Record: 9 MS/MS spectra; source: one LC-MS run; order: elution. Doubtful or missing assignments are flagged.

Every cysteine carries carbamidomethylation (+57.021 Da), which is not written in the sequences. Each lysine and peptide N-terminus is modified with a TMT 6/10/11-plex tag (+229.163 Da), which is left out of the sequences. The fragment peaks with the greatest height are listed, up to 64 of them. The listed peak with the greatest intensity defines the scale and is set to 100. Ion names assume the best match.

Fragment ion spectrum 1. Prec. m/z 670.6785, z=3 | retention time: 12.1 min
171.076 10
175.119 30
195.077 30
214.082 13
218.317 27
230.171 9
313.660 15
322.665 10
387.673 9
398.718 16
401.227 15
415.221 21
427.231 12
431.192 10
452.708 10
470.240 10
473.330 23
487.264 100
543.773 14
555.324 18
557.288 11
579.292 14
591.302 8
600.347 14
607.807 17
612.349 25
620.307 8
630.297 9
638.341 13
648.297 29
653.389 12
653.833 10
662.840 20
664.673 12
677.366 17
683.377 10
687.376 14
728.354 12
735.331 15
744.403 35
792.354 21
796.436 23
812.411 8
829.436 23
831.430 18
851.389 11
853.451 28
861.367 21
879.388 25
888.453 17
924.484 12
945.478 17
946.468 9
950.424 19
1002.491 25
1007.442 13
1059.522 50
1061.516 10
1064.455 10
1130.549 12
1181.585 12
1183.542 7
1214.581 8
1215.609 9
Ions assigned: y1 +R at 175.119; y5 at 555.324; y6 +G at 612.349; y7 +A at 683.377; y8 +P[+15.9949] at 796.436; y8++ at 398.718; y9 +G at 853.451; y9++ at 427.231; y10 +A at 924.484; y13 +P[+15.9949]GS at 1181.585; y13++ at 591.302; b6 at 829.436; b6++ at 415.221; b9++ +P[+15.9949]GS at 543.773; b10++ +A at 579.292; b11 +G at 1214.581; b11++ at 607.807; b14++ +P[+15.9949]AG at 728.354; b6-NH3 at 812.411; precursor-H2O+++ at 664.673; tag ion at 230.171
Rank 1: RGSP[+15.9949]GEP[+15.9949]GSAGP[+15.9949]AGPP[+15.9949]GLR
Posterior probability: 35%
Close rivals: none of these (prob. 65%)

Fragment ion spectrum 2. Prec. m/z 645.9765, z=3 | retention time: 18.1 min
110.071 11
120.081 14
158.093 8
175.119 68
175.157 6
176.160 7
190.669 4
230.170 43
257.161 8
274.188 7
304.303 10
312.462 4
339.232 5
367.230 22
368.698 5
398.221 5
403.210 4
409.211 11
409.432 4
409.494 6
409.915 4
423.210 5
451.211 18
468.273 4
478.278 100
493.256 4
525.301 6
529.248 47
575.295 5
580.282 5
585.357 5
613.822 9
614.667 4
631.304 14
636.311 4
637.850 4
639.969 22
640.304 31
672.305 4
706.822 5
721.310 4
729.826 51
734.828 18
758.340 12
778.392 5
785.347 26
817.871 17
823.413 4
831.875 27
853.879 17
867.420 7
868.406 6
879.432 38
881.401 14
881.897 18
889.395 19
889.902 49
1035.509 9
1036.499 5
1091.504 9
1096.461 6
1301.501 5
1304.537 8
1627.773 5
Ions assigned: y1 +R at 175.119; y2 +V at 274.188; y4 +GF at 478.278; y7 +AND at 778.392; y8 +T at 879.432; y14++ at 734.828; y15++ +T at 785.347; b1 +H at 367.230; b2 +T at 468.273; b3 +G at 525.301; b5++ +PN at 368.698; b6 +S at 823.413; b8++ +PD[+21.9819] at 529.248; b11++ +TAN at 672.305; b12++ +D at 729.826; b13++ +G at 758.340; b14++ +F at 831.875; b15++ +V at 881.401; y1-NH3 at 158.093; y2-NH3 at 257.161; y5-H2O at 575.295; y10-NH3 at 1096.461; b6-H2O++ at 403.210; b12-NH3++ at 721.310; a1 at 339.232; precursor-H2O+++ at 639.969; precursor-NH3+++ at 640.304; imm H at 110.071; imm F at 120.081; tag ion at 230.170; b15++ isotope at 881.897
Rank 1: HTGPNSPDTANDGFVR plus a sodium ion in place of a proton (+21.982 Da), site not determined
Posterior probability: 90%

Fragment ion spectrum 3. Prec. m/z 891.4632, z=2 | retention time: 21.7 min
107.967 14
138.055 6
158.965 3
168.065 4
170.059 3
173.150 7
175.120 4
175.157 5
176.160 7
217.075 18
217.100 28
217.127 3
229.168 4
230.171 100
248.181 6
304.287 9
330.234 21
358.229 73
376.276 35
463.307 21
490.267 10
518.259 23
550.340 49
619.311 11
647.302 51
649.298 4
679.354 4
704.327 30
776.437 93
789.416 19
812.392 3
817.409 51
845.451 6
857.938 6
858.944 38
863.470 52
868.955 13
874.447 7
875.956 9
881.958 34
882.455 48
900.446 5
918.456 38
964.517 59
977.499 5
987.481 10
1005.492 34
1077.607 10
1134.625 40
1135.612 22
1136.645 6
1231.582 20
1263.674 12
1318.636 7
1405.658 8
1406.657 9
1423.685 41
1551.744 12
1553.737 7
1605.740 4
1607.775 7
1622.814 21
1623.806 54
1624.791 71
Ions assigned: y1 +K at 376.276; y2 +S at 463.307; y3 +S at 550.340; y5 +PE at 776.437; y6 +S at 863.470; y7 +T at 964.517; y8 +I at 1077.607; y9 +G at 1134.625; y10 +E at 1263.674; y11 +C at 1423.685; b1 +Q at 358.229; b2 +C at 518.259; b3 +E at 647.302; b4 +G at 704.327; b5 +I at 817.409; b6 +T at 918.456; b7 +S at 1005.492; b9 +PE at 1231.582; b10 +S at 1318.636; b11 +S at 1405.658; y6-H2O at 845.451; y11-NH3 at 1406.657; b6-H2O at 900.446; b7-H2O at 987.481; a1 at 330.234; a2 at 490.267; a3 at 619.311; a5 at 789.416; a7 at 977.499; precursor-H2O++ at 881.958; precursor-NH3++ at 882.455; tag ion at 230.171
Rank 1: QCEGITSPESSK as its M+1 isotope
Posterior probability: 99%

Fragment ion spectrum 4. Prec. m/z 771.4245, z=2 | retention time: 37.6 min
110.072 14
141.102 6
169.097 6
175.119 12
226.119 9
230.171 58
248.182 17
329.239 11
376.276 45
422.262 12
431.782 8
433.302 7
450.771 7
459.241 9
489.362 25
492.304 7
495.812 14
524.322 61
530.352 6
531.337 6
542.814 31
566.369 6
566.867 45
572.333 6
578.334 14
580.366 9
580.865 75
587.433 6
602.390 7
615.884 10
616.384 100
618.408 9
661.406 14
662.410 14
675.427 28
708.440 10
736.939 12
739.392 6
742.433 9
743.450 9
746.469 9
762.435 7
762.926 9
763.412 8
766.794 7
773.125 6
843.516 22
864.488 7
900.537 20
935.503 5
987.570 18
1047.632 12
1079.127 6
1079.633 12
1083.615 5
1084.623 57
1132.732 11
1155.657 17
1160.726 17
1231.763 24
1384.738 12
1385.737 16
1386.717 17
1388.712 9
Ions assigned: y1 +K at 376.276; y2 +L at 489.362; y7 at 1083.615; b2 +NN[+0.9840] at 459.241; b3 +L at 572.333; tag ion at 230.171
Rank 1: NN[+0.9840]LASCYLK
Posterior probability: 30%
Close rivals: N[+0.9840]NLASCYLK (prob. 5%); none of these (prob. 65%)

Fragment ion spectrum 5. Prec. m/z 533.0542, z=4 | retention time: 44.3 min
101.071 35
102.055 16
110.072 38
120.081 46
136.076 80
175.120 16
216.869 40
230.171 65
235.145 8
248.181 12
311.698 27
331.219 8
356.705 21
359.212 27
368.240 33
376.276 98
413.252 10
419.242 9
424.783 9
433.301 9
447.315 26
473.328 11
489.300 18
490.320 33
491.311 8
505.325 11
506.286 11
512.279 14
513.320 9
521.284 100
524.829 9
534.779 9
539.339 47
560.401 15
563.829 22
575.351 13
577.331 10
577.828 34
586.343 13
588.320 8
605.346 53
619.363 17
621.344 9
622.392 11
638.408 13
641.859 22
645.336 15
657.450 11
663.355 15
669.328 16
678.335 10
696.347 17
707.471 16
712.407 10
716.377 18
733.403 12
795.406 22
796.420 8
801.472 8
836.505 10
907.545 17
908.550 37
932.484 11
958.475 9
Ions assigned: y1 +K at 376.276; y2 +N at 490.320; y3 +D at 605.346; y4 +Q at 733.403; b1 +T at 331.219; b3 +ML at 575.351; b4 +H at 712.407; b4++ at 356.705; b5++ +L at 413.252; b7++ +TD at 521.284; b8++ +I at 577.828; b9++ +Q at 641.859; y3-NH3 at 588.320; y4-NH3 at 716.377; b7-H2O++ at 512.279; imm Q at 101.071; imm H at 110.072; tag ion at 230.171
Rank 1: TMLHLTDIQLQDNK as its M+1 isotope
Posterior probability: 99%

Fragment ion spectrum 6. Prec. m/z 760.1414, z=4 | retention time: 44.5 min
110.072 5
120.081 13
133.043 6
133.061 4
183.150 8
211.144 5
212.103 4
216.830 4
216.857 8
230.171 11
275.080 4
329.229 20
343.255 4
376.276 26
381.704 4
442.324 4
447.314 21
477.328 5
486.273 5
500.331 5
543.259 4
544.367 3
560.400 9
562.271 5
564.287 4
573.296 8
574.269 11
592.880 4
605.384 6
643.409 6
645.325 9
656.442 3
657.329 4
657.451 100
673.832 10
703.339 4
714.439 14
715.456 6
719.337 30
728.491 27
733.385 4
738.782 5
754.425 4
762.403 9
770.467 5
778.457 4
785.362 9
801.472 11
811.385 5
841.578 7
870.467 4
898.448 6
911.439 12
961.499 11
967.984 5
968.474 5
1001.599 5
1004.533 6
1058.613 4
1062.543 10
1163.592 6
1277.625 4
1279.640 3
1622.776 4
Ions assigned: y5 at 645.325; y12++ at 703.339; y14++ +TD at 811.385; y16++ +SI at 911.439; y17++ +I at 967.984; b6 at 762.403; b8 +LE at 1004.533; imm H at 110.072; imm C(cam) at 133.043; tag ion at 230.171
Rank 1: GLTM[+15.9949]GGLEVISITDNTPVPHN[+0.9840]GCRPR
Posterior probability: 75%
Close rivals: GLTM[+15.9949]GGLEVISITDN[+0.9840]TPVPHNGCRPR (prob. 10%); none of these (prob. 15%)

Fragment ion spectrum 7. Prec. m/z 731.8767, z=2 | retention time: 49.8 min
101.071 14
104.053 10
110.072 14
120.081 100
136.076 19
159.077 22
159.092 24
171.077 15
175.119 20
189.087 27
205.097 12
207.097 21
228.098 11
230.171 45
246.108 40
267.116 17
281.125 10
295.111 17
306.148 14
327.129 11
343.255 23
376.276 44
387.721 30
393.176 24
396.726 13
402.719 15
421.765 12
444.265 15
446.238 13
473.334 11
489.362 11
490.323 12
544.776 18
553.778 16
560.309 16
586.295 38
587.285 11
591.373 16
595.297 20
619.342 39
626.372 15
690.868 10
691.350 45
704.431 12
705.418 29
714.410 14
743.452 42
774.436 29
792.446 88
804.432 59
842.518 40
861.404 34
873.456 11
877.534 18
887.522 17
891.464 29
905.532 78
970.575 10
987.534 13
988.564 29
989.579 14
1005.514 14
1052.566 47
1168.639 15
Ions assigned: y2 +TS at 207.097; b1 +I at 343.255; b2 +F at 490.323; b3 +T at 591.373; b4 +N at 705.418; b5 +S at 792.446; b6 +L at 905.532; b7 +M[+15.9949] at 1052.566; y2-H2O at 189.087; y3-H2O at 246.108; y4-H2O at 393.176; b5-H2O at 774.436; b6-H2O at 887.522; b7-CH4SO at 988.564; a6 at 877.534; int(FGT) at 306.148; imm M at 104.053; imm F at 120.081; tag ion at 230.171
Rank 1: IFTNSLM[+15.9949]FGTS
Posterior probability: 99%

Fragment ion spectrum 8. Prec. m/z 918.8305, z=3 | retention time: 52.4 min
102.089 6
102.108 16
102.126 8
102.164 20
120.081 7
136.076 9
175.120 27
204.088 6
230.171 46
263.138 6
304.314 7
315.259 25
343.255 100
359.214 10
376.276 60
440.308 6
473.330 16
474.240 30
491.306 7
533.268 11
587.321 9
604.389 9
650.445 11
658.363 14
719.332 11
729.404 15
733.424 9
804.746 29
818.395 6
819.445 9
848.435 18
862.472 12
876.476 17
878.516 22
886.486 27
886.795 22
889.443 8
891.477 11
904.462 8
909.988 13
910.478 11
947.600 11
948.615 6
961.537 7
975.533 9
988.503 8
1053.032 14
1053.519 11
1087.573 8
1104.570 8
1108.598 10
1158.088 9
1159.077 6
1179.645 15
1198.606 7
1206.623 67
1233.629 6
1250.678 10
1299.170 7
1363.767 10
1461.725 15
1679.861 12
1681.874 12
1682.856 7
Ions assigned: y1 +R at 175.120; y5 at 533.268; y7 +GE at 719.332; y8 +V at 818.395; y9 +A at 889.443; y10 +V at 988.503; y11 +V at 1087.573; y22++ at 1053.032; y24++ +PL at 1158.088; y25++ +P at 1206.623; y25+++ at 804.746; b1 +L at 343.255; b2 +P at 440.308; b4 +PL at 650.445; b7 +PVT at 947.600; a1 at 315.259; tag ion at 230.171
Rank 1: LPPLPVTPGMEGAGVVVAVGEGVSDR, carrying a sodium ion in place of a proton (+21.982 Da) at an undetermined site
Posterior probability: 40%
Close rivals: none of these (prob. 60%)

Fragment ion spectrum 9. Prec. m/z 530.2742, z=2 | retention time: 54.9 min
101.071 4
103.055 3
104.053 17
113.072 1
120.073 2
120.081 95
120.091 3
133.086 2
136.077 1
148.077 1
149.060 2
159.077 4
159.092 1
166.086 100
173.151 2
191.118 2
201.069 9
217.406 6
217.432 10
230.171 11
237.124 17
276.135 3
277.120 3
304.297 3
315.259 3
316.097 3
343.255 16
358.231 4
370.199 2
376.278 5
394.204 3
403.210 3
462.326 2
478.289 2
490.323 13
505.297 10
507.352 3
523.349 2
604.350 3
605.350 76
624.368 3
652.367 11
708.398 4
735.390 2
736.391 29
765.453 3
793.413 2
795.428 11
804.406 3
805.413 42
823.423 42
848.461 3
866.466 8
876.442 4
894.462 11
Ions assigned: y1 +F at 166.086; y2 +A at 237.124; b1 +L at 343.255; b2 +F at 490.323; b3 +D at 605.350; b4 +M at 736.391; b5 +S at 823.423; b6 +A at 894.462; y1-H2O at 148.077; b5-H2O at 805.413; b6-H2O at 876.442; a1 at 315.259; a2 at 462.326; a4 at 708.398; a5 at 795.428; a6 at 866.466; int(SA) at 159.077; imm M at 104.053; imm F at 120.081; tag ion at 230.171
Rank 1: LFDMSAF
Posterior probability: 98%

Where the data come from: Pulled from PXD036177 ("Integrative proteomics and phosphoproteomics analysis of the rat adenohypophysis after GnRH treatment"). Sample from Rattus norvegicus. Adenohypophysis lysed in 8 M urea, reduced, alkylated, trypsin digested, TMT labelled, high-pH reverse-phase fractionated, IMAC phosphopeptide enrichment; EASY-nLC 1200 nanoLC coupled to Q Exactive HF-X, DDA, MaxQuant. Experimental condition: material: adenohypophysis; multiplexed conditions: negative control and GnRH (gonadorelin) treated. Proteolytic enzyme: trypsin. MS2 fragmentation method: HCD.